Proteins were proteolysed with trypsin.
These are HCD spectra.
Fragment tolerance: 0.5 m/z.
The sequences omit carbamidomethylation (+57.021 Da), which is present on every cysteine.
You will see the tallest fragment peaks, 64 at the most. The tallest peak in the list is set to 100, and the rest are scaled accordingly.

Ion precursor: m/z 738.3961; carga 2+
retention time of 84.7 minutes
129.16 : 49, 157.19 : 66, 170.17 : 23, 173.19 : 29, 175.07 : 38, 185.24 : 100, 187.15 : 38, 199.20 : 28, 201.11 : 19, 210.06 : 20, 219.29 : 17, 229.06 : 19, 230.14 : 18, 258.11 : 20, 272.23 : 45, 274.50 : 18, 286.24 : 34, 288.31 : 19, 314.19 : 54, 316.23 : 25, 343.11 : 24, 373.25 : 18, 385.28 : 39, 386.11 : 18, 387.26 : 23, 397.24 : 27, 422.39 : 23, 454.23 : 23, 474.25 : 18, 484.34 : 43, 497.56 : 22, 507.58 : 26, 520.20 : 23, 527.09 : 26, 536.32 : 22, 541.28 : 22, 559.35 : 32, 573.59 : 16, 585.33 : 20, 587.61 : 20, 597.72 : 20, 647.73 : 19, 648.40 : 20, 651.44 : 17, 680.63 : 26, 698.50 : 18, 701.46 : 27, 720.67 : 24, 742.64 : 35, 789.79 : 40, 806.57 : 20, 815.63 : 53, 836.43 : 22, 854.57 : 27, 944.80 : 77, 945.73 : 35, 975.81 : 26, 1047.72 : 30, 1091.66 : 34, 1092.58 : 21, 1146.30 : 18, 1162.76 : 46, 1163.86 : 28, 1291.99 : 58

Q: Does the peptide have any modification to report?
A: No, nothing to report.

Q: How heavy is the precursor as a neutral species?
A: Result 1474.778 Da; calc: (m/z − 1.00728) × 2.

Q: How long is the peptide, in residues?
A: Its length is 13 residues.

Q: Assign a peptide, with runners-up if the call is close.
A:
  AIEAFENNLSVLR - very high

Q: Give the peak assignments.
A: 175.07 [y1] | 288.31 [y2] | 387.26 [y3] | 474.25 [y4] | 587.61 [y5] | 701.46 [y6] | 815.63 [y7] | 944.80 [y8] | 1091.66 [y9] | 1162.76 [y10] | 1291.99 [y11] | 185.24 [b2] | 314.19 [b3] | 385.28 [b4] | 157.19 [a2] | 286.24 [a3] | 945.73 [y8 M+1] | 1092.58 [y9 M+1] | 1163.86 [y10 M+1]

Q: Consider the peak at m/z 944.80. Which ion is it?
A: Identity of m/z 944.80: y8 - the last 8 residues (ENNLSVLR), charge 1+.

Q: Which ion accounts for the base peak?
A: The peak at m/z 185.24 is b2: the first 2 residues (AI), charge 1+.